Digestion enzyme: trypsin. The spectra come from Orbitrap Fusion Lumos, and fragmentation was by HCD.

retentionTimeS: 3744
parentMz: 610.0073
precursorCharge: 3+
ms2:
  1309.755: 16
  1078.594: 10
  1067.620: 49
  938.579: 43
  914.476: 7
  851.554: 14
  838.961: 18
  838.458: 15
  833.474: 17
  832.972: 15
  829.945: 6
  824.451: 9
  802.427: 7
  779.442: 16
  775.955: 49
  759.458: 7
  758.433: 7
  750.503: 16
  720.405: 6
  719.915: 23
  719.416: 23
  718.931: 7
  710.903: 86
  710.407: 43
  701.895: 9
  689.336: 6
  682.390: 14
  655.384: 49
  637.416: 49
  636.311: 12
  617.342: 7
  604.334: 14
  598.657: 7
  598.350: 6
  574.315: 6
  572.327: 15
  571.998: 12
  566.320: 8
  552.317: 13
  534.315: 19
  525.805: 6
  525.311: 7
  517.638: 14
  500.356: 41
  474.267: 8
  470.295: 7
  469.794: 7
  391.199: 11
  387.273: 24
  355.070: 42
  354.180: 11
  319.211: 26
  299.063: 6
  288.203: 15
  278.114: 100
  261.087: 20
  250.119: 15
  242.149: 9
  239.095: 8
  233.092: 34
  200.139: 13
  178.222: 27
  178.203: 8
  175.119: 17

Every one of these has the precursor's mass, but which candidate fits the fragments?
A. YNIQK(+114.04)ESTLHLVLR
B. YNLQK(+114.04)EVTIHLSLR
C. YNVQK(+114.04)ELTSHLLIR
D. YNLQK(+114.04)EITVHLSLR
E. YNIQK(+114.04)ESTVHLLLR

(A)
b and y ions matched: 19 for A, 13 for B, 5 for C, 13 for D and 15 for E.

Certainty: 99%
Ion assignments: 175.119 = y(1), 288.203 = y(2), 387.273 = y(3), 500.356 = y(4), 637.416 = y(5), 319.211 = y(5) 2+, 750.503 = y(6), 851.554 = y(7), 938.579 = y(8), 469.794 = y(8) 2+, 1067.620 = y(9), 534.315 = y(9) 2+, 1309.755 = y(10), 655.384 = y(10) 2+, 719.416 = y(11) 2+, 775.955 = y(12) 2+, 517.638 = y(12) 3+, 832.972 = y(13) 2+, 278.114 = b(2), 391.199 = b(3), 525.311 = y(9)-H2O 2+, 525.805 = y(9)-NH3 2+, 710.407 = y(11)-H2O 2+, 710.903 = y(11)-NH3 2+, 261.087 = b(2)-NH3, 250.119 = a(2), 604.334 = parent-NH3 3+, 242.149 = IQ internal, 470.295 = y(8) 2+ 13C, 719.915 = y(11) 2+ 13C, 833.474 = y(13) 2+ 13C